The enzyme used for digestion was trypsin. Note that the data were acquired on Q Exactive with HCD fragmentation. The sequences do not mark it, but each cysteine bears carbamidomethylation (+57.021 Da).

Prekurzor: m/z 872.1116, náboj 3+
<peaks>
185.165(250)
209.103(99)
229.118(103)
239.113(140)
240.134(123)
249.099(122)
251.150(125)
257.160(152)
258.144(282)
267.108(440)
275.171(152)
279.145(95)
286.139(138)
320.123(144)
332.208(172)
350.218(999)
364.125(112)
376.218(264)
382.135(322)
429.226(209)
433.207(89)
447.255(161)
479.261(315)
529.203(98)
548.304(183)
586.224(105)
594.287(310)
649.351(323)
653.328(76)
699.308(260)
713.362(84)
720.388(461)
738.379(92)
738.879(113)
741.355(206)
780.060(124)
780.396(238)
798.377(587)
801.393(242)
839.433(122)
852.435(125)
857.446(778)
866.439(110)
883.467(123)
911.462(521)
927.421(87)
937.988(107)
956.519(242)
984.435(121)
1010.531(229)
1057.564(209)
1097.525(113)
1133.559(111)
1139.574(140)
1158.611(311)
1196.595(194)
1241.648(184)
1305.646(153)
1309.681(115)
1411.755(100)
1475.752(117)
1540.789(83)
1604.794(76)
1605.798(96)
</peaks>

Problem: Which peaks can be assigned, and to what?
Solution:
mz,ion
185.165,a2
209.103,int(HA)
229.118,int(VE)
239.113,int(HE-CO)
240.134,b4++
249.099,int(HE-H2O)
251.150,int(IH)
257.160,y2-H2O
258.144,y2-NH3
267.108,int(HE)
275.171,y2
286.139,int(VEG)
320.123,int(N(+0.98)FG)
332.208,b3-H2O
350.218,b3
364.125,int(HEN(+0.98)-H2O)
376.218,y3
382.135,int(HEN(+0.98))
429.226,y8++
433.207,int(N(+0.98)FGI)
447.255,y4
479.261,b4
529.203,int(HEN(+0.98)F)
548.304,y5
594.287,b5
649.351,y6
653.328,y12++
713.362,a6
720.388,y7
738.379,y14++
738.879,y14++ isotope
741.355,b6
798.377,b7
801.393,y22+++
839.433,y8-H2O
852.435,y16++
857.446,y8
866.439,p-NH3+++
883.467,a8
911.462,b8
956.519,y9
1010.531,b9
1057.564,y10
1139.574,b10
1158.611,y11
1196.595,b11
1241.648,y12-CH4SO
1305.646,y12
1309.681,b12
1411.755,y14-CH4SO
1475.752,y14
1540.789,y15-CH4SO
1604.794,y15
1605.798,y15 isotope

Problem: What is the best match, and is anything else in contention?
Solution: VIHEN(+0.98)FGIVEGLM(+15.99)TTVHATTATQK
Match confidence: almost certain